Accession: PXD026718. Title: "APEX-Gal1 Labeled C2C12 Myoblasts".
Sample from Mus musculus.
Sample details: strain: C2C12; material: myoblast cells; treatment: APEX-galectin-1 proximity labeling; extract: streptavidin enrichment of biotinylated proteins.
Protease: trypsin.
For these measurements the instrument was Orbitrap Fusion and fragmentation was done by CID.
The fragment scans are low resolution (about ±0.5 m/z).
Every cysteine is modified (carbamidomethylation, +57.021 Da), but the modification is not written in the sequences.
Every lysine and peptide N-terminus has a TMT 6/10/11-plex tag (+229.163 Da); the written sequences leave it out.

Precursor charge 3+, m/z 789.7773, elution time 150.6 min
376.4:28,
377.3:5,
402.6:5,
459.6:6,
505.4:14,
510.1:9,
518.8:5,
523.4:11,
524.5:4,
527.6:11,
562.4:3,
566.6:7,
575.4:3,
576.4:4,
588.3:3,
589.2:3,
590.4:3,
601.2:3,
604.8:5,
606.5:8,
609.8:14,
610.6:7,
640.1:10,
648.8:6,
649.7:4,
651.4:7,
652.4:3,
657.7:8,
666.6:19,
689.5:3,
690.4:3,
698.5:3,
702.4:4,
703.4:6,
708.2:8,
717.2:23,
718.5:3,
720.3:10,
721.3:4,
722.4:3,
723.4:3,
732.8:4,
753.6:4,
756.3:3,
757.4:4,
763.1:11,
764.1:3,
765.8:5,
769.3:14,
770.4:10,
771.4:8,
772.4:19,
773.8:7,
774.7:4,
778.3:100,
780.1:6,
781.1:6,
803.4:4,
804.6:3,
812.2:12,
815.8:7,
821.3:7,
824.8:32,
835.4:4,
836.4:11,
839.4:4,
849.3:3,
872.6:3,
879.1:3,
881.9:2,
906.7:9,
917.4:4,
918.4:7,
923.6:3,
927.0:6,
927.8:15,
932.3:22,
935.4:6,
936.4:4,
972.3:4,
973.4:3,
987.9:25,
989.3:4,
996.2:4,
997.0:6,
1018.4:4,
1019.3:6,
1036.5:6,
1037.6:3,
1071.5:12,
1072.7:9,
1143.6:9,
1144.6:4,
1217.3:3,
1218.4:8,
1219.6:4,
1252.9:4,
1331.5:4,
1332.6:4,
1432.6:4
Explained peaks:
505.4: y2 +EK
606.5: y3 +T
720.3: y4 +N
821.3: y5 +T
935.4: y6 +N
1036.5: y7 +T
575.4: y8++ +L
648.8: y9++ +F
698.5: y10++ +V
1071.5: b8
609.8: b9++ +F
666.6: b10++ +L
717.2: b11++ +T
824.8: b13++ +NT
932.3: b15++ +NT
588.3: y3-H2O
589.2: y3-NH3
803.4: y5-H2O
917.4: y6-H2O
918.4: y6-NH3
721.3: y4 iso1
804.6: y5-H2O iso1
936.4: y6 iso1
1037.6: y7 iso1
1072.7: b8 iso1
Top candidate: LLSNIN[+0.9840]SVFLTNTNTEK - 55%; or LLSN[+0.9840]INSVFLTNTNTEK - 35%
Same sequence; the site is what is uncertain.
Species: Mus musculus
Neutral mass: 2366.310 Da